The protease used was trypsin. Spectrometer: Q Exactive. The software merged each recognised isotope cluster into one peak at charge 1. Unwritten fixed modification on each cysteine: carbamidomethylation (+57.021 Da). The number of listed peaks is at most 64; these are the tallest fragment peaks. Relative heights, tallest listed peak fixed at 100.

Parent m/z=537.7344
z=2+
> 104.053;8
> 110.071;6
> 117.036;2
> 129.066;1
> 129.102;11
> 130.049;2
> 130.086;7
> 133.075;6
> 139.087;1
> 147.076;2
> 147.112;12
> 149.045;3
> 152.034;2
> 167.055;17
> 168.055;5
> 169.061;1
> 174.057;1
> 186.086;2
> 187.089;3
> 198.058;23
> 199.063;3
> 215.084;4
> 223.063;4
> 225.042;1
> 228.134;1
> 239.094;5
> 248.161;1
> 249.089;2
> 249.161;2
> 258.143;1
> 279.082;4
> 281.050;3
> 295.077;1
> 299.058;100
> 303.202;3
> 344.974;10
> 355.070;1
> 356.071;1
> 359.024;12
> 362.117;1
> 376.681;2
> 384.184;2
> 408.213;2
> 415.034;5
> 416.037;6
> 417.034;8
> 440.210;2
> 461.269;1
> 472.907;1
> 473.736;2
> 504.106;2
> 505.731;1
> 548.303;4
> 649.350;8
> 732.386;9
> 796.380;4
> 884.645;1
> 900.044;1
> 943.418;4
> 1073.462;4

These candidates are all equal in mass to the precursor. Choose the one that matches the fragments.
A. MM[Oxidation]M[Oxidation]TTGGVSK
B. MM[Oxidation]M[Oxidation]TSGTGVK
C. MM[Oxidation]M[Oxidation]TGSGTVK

Which one? B, MM[Oxidation]M[Oxidation]TSGTGVK.

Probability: 85%
Alternatives: M[Oxidation]MM[Oxidation]TSGTGVK, 15%
Assignments (first sequence):
M immonium: 104.05
y1-H2O: 129.10
y1-NH3: 130.09
y1: 147.11
b2-CH4SO: 215.08
b2: 279.08
y3: 303.20
b3-CH4SO: 362.12
y5: 461.27
prec-CH4SO^2: 505.73
y6: 548.30
y7: 649.35
y8-CH4SO: 732.39
y8: 796.38
y9: 943.42